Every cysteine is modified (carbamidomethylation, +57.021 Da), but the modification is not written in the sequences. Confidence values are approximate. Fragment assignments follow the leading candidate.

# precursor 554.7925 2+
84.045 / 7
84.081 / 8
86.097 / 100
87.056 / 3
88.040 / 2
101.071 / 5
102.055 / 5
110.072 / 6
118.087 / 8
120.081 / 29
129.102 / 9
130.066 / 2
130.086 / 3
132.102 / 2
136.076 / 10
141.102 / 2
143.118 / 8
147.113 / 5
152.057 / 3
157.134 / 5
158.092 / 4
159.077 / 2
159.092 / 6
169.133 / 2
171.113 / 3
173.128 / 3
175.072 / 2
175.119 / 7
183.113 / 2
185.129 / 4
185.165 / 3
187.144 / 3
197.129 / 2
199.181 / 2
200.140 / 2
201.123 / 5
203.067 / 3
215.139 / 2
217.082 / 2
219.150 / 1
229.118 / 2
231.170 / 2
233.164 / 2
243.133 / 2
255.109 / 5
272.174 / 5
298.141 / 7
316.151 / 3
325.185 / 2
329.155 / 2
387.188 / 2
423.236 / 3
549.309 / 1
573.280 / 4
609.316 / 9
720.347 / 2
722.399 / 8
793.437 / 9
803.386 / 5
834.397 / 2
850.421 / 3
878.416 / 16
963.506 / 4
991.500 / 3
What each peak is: 175.119 is y1+, 423.236 is y3+, 609.316 is y4+, 722.399 is y5+, 793.437 is y6+, 203.067 is b2+, 316.151 is b3+, 387.188 is b4+, 158.092 is y1-NH3+, 298.141 is b3-H2O+, 88.040 is a1+, 175.072 is a2+, 157.134 is internal LA-CO, 173.128 is internal SL-CO, 183.113 is internal SL-H2O, 185.129 is internal LA, 201.123 is internal SL, 86.097 is imm(L/I), 120.081 is imm(F), 159.092 is imm(W)
Peptide matches:
1) DSLALWTFR - 99%
Modified residues: none
Calculated monoisotopic mass: 1107.5713 Da
Error: -0.8 ppm
Bonds covered: 6 of 8
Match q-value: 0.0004
From protein: TBC1 domain family member 8B (Tbc1d8b, A3KGB4)
Location: 859-867
Organism: Mus musculus
Neutral mass: 1107.570 Da

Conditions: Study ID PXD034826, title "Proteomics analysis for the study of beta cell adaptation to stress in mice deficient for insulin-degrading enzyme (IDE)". The sample under study is from Mus musculus. Recorded for this sample: strain: NOD; material: pancreatic islets. The digesting enzyme was trypsin. Analysis was carried out on timsTOF. Fragment peaks have been charge-reduced to 1+ wherever their charge could be determined.